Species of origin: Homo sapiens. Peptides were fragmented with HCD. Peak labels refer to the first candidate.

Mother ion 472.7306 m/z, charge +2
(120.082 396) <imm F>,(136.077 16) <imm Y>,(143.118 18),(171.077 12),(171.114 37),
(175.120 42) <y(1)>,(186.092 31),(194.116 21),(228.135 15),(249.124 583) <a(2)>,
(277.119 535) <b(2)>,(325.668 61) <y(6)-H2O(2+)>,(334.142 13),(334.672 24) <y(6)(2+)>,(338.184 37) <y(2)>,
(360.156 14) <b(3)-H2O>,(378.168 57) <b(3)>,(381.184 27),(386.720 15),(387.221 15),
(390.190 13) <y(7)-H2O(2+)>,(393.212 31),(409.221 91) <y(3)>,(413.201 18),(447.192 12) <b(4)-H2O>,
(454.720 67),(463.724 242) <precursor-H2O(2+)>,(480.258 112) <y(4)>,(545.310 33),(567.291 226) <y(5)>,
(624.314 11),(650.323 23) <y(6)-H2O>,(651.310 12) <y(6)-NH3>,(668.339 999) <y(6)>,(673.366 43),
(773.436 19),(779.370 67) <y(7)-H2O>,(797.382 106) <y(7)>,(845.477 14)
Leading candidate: FETSAAYR, very strong, 99%
Modified residues: none; Formula: C42H61N11O14; Theoretical neutral mass: 943.4399 Da; Precursor error: +7.1 ppm; Matched intensity: 89%; Bonds covered: 7 of 7; Protein: GTP-binding protein Rit1 (RIT1, Q92963); Location: 161-168; Taxon: Homo sapiens; Observed mass: 943.447 Da